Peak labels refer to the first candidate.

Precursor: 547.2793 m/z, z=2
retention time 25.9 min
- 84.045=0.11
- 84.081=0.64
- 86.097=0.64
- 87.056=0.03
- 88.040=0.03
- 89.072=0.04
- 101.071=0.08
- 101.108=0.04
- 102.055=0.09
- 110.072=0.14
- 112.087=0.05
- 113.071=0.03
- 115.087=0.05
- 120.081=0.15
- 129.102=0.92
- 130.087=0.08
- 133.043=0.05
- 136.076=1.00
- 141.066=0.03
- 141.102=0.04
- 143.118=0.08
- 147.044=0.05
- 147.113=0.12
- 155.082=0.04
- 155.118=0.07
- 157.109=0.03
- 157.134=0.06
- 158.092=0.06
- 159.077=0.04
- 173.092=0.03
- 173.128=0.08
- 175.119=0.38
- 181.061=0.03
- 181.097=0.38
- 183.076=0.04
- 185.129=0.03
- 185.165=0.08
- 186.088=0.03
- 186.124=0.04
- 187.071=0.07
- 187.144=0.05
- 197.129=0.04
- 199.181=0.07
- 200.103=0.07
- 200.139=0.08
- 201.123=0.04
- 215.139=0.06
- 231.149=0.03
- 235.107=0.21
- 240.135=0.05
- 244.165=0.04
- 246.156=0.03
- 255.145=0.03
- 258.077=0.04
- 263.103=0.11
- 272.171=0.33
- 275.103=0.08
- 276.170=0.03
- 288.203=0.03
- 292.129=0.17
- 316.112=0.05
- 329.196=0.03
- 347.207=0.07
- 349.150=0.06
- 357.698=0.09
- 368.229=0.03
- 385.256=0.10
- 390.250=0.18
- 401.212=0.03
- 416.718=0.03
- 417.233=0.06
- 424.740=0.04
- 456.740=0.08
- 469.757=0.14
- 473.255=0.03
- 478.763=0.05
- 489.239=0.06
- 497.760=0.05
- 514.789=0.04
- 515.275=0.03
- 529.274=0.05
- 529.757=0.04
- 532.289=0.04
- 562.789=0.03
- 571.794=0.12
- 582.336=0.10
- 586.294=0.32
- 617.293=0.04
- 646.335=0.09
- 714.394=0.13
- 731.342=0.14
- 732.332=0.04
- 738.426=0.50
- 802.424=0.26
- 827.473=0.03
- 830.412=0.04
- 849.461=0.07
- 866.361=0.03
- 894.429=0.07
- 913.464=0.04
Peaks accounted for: 175.119 y1; 288.203 y2; 385.256 y3; 532.289 y4; 646.335 y5; 802.424 y7; 292.129 b2; 349.150 b3; 157.109 y1-H2O; 158.092 y1-NH3; 368.229 y3-NH3; 582.336 y5-CH4SO; 738.426 y7-CH4SO; 913.464 y8-NH3; 275.103 b2-NH3; 515.275 prec-CH4SO++; 84.045 imm(Q-NH3); 86.097 imm(L/I); 87.056 imm(N); 101.071 imm(Q); 112.087 imm(R-NH3); 136.076 imm(Y)
Candidate: YQGVNM[+15.9949]PIR [high]
Share of listed intensity explained: 36%
Residues whose order the peaks leave open: Y1-Q2

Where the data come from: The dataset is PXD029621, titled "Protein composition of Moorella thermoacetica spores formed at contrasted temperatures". organism=Moorella thermoacetica ATCC 39073. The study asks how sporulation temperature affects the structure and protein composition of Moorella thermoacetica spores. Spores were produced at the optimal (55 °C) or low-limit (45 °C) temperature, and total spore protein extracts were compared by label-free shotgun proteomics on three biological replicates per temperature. Experimental condition: strain: ATCC 39073; material: spores; treatment: sporulation at 55 °C; medium: meat liver agar; extract: total spore protein extract. Protein cleavage by trypsin. Spectra were acquired by HCD fragmentation; the instrument was Exactive Plus.